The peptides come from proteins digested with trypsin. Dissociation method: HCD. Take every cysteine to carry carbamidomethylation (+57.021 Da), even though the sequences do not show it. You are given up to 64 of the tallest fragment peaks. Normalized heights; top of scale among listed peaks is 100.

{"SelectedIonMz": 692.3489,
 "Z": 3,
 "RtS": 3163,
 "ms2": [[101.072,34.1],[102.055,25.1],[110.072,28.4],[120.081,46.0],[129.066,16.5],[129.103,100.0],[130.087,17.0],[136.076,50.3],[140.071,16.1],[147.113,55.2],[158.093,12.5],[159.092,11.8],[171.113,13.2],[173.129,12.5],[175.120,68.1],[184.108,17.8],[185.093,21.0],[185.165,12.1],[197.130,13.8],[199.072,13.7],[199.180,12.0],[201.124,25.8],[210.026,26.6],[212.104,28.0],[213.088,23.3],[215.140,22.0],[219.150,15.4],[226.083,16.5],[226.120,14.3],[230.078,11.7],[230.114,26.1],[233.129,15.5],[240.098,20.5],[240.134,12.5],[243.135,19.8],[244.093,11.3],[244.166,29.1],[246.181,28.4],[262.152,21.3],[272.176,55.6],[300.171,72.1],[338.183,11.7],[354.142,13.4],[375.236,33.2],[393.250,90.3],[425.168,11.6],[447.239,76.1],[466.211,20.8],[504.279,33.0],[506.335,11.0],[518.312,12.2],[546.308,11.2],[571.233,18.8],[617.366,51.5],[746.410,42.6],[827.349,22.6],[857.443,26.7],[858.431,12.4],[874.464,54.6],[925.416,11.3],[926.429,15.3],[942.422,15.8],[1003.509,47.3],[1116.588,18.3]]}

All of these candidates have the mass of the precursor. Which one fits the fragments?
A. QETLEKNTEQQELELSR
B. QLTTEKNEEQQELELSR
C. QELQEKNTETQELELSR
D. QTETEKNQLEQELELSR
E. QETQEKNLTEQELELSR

Option: D; peptide: QTETEKNQLEQELELSR. The number of matched b and y ions is 7 for A, 7 for B, 7 for C, 10 for D and 8 for E.

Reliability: very strong
Annotation: {"a_1": 101.07, "imm. E": 102.06, "y_1-NH3": 158.09, "y_1": 175.12, "b_2-H2O": 212.10, "b_2-NH3": 213.09, "b_2": 230.11, "y_2": 262.15, "y_3": 375.24, "y_4": 504.28, "b_5-H2O": 571.23, "y_5": 617.37, "y_6": 746.41, "y_7-NH3": 857.44, "y_7": 874.46, "b_8-NH3": 942.42, "y_8": 1003.51, "y_9": 1116.59}